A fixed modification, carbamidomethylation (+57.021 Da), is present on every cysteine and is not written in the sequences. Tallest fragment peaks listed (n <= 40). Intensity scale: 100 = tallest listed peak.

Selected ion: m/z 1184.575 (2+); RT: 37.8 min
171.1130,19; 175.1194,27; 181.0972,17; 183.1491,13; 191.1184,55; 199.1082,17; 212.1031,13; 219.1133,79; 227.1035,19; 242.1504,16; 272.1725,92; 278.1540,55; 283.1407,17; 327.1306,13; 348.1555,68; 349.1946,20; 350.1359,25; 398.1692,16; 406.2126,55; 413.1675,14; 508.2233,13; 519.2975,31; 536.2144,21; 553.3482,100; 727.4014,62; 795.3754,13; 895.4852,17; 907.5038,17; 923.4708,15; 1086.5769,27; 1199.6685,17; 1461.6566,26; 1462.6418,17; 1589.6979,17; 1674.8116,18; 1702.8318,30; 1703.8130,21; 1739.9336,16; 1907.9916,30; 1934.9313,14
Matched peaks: 278.1540 = y2 +MK | 349.1946 = y3 +A | 406.2126 = y4 +G | 519.2975 = y5 +L | 907.5038 = y9 | 350.1359 = b3 +ADY | 536.2144 = b4 +W | 1461.6566 = b12 | 1589.6979 = b14 +GA | 508.2233 = a4 | 242.1504 = internal GAL
Sequence: ADYWMPLRPESDGALFLGAMK (0.90)
Observed mass: 2367.135 Da; Order taken from the database: A1-Y3, M5-D12, G13-A14, L15-F16, M20-K21

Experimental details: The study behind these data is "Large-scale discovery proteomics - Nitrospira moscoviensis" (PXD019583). Sample from Nitrospira moscoviensis. Enzymatic digestion was performed using trypsin. Tandem mass spectra were obtained on Q Exactive.